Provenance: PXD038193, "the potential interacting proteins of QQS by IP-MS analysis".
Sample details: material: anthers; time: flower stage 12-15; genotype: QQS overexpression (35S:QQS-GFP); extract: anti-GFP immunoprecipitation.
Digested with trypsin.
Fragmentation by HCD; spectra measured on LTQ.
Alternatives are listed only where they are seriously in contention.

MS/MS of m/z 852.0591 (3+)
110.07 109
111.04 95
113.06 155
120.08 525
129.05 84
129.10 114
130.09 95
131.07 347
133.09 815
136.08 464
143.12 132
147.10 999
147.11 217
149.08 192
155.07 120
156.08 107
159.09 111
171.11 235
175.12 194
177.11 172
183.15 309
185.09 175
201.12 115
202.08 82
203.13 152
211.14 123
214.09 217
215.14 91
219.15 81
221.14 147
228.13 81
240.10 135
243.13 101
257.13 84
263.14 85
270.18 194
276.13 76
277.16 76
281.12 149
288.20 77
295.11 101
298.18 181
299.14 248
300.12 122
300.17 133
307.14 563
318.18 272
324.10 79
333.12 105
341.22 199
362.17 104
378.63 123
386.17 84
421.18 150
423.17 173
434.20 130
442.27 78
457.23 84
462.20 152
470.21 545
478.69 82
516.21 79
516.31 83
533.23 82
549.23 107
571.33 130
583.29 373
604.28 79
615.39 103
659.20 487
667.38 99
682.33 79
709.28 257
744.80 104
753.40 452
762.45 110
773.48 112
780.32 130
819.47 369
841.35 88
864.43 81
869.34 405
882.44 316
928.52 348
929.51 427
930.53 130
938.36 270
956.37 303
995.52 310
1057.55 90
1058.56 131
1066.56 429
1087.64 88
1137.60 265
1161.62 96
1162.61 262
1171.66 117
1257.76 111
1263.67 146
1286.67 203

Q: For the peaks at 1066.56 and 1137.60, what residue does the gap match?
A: The match is alanine (A): gap 71.04, residue mass 71.04.

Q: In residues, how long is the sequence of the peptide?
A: It contains 23 residues.

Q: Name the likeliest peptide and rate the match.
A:
- C[Carbamidomethyl]SHGGC[Carbamidomethyl]PISPSNYAALEGILYC[Carbamidomethyl]K (prob. 99%)

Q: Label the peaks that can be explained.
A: y(2) at 307.14 | y(3) at 470.21 | b(6) at 659.20 | immonium Y at 136.08 | y(6) at 753.40 | y(9) at 1066.56 | b(8) at 869.34 | y(4) at 583.29 | y(7) at 882.44 | y(8) at 995.52 | b(9) at 956.37 | b(9)-18 at 938.36 | y(10) at 1137.60 | b(13)^2+ at 709.28 | internal PSN at 299.14 | y(1) at 147.11 | internal PIS at 298.18 | internal PSNY at 462.20 | internal PSN-18 at 281.12 | b(15)^2+ at 780.32 | b(7)^2+ at 378.63 | y(1)-18 at 129.10 | immonium H at 110.07 | b(14)^2+ at 744.80 | y(1)-17 at 130.09 | a(8) at 841.35 | internal SPSN at 386.17 | b(9)^2+ at 478.69 | y(7)-18 at 864.43 | internal PSNYAA at 604.28

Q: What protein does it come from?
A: LIM domain-containing protein WLIM2a (WLIN2A, O04193), residues 136 to 158; the same sequence is also encoded elsewhere (other genes: 3).

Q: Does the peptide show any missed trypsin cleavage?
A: Count: 0.

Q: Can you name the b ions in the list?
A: b6, b7, b8, b9, b13, b14 and b15.